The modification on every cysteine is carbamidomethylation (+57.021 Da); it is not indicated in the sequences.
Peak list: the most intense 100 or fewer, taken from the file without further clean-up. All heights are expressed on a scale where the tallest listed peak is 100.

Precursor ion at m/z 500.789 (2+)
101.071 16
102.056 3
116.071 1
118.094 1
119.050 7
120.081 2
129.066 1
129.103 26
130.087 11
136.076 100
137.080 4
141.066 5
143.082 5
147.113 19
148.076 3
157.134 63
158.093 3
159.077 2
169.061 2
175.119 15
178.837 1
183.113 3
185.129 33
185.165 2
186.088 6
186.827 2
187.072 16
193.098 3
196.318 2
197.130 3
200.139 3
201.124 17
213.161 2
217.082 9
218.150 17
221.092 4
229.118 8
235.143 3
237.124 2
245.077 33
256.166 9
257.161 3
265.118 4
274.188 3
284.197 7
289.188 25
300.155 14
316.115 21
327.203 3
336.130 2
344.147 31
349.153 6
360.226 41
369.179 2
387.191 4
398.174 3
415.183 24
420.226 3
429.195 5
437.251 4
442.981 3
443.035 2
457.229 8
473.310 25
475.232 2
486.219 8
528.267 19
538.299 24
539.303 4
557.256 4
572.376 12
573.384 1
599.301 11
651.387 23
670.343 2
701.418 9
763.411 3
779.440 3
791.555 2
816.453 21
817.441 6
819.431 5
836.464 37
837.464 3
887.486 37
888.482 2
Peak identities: 147.113 (y1 +K), 218.150 (y2 +A), 289.188 (y3 +A), 360.226 (y4 +A), 473.310 (y5 +I), 572.376 (y6 +V), 701.418 (y7 +E), 816.453 (y8 +D), 887.486 (y9 +A), 185.129 (b2 +IA), 300.155 (b3 +D), 429.195 (b4 +E), 528.267 (b5 +V), 129.103 (y1-H2O), 130.087 (y1-NH3), 200.139 (y2-H2O), 201.124 (y2-NH3), 157.134 (a2), 143.082 (internal-AA), 159.077 (internal-AD-CO), 185.165 (internal-VI-CO), 187.072 (internal-AD), 213.161 (internal-VI), 217.082 (internal-DE-CO), 229.118 (internal-EV), 245.077 (internal-DE), 256.166 (internal-IAA), 284.197 (internal-VIA), 316.115 (internal-ADE), 327.203 (internal-IAAA), 344.147 (internal-DEV), 415.183 (internal-ADEV), 457.229 (internal-DEVI), 102.056 (imm E), 573.384 (y6 13C), 888.482 (y9 13C)
Proposed peptide: IADEVIAAAK
ID confidence: secure, 99%
Molecular formula: C44H77N11O15
Monoisotopic mass: 999.5601 Da
Bond coverage: 9 of 9
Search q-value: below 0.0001
From protein: Elongation factor G (fusA, A0A0B7GUM4)
Neutral mass: 999.563 Da
Order not fixed by the main ion series: none
Probable second peptide in the scan: YGQLTYVR/2 at m/z 500.27, with 175.119 (y1), 221.092 (b2), 274.188 (y2), 349.153 (b3), 437.251 (y3), 538.299 (y4), 651.387 (y5), 779.440 (y6), 836.464 (y7)

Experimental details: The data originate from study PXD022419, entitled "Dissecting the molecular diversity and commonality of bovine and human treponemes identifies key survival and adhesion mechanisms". Digestion was done with trypsin. The mass spectrometer used for acquisition was Q Exactive.